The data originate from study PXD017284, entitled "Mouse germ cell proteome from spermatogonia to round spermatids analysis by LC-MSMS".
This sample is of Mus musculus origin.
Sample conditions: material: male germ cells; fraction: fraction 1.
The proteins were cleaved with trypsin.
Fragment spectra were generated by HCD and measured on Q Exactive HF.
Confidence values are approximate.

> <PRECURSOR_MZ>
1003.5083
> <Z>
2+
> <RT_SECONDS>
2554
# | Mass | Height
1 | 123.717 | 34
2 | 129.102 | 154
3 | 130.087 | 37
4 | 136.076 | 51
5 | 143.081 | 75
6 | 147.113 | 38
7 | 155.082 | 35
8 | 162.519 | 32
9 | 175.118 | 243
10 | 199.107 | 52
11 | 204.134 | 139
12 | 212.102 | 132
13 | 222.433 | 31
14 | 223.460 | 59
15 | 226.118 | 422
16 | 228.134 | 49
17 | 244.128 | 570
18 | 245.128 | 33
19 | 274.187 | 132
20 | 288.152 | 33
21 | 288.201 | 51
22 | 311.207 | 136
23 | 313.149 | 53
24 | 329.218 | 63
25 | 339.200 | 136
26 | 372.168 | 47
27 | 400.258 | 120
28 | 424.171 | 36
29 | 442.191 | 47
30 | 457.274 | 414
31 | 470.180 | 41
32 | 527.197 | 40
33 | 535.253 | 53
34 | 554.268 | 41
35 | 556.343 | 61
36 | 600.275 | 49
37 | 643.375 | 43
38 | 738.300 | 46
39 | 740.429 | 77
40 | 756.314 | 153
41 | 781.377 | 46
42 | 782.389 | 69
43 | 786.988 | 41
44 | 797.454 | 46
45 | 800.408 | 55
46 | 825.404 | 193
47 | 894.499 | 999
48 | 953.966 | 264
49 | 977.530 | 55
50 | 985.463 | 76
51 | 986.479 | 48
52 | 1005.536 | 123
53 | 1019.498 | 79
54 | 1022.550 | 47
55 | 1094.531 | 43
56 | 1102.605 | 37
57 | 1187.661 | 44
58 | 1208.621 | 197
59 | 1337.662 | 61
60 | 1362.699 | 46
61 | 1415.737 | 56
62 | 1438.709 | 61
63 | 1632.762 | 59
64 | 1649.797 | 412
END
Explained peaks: 147.113 y1, 204.134 y2, 400.258 y4, 457.274 y5, 556.343 y6, 643.375 y7, 740.429 y8, 797.454 y9, 894.499 y10, 1022.550 y11, 1208.621 y13, 1337.662 y14, 1438.709 y15, 1649.797 y17, 825.404 y17^2+, 143.081 b2, 244.128 b3, 129.102 y1-18, 130.087 y1-17, 1005.536 y11-17, 1632.762 y17-17, 226.118 b3-18, 339.200 b4-18, 781.377 b8-17, 155.082 internal PG, 212.102 internal PN, 313.149 internal PNT, 442.191 internal PNTE
Sequences that fit: {"AATLPNTEGEQPGPSVGPVGK": "firm"}
Modifications: none
Precursor error: -4.8 ppm
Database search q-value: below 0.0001
Observed mass: 2005.002 Da